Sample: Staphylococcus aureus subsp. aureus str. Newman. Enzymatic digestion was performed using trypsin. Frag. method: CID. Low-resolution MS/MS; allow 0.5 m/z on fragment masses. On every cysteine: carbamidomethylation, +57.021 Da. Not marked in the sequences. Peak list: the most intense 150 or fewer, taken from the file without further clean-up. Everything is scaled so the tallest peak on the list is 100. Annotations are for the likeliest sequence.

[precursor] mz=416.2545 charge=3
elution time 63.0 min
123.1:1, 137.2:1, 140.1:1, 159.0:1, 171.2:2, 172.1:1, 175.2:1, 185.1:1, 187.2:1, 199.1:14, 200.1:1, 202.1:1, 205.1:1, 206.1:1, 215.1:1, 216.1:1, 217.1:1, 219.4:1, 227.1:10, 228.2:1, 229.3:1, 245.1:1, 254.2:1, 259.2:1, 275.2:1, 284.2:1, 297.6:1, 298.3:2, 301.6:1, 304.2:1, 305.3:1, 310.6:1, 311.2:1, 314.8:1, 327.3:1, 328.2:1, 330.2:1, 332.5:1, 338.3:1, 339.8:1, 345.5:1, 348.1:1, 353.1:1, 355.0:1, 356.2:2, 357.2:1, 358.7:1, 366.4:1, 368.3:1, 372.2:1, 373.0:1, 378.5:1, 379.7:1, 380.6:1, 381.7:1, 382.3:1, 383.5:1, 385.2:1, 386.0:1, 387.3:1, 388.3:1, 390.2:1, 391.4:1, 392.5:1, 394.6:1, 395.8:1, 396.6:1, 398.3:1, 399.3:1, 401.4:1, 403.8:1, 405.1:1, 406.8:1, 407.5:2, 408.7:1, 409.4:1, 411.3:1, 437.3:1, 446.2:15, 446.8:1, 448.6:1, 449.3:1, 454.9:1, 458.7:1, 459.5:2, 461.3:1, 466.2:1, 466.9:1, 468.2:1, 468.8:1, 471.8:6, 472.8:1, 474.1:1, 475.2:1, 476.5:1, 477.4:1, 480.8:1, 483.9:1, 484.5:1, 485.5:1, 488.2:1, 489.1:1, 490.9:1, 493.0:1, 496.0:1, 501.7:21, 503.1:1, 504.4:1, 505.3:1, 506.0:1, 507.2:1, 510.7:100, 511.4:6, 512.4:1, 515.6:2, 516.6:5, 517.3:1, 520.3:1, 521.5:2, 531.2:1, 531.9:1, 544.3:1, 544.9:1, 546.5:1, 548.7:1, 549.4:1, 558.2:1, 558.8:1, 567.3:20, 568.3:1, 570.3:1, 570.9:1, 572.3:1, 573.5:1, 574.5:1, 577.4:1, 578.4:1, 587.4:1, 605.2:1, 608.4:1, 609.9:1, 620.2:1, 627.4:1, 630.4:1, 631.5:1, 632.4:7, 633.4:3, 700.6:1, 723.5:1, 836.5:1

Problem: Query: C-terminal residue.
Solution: Arginine, i.e. R.

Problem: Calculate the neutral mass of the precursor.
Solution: Applying (m/z − 1.00728) × 3 yields 1245.742 Da.

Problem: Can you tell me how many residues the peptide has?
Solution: Residue count: 11.

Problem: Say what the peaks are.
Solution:
510.7  y9(2+)
501.7  y9-H2O(2+)
567.3  y10(2+)
446.2  y8(2+)
199.1  a2
227.1  b2

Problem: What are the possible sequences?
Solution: {"LLEGAK(+8)DTLIR(+10)": "very high, 99%"}

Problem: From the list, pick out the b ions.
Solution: b2.

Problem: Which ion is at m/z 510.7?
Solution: For m/z 510.7, the assignment is y9(2+): the last 9 residues (EGAKDTLIR), charge 2+.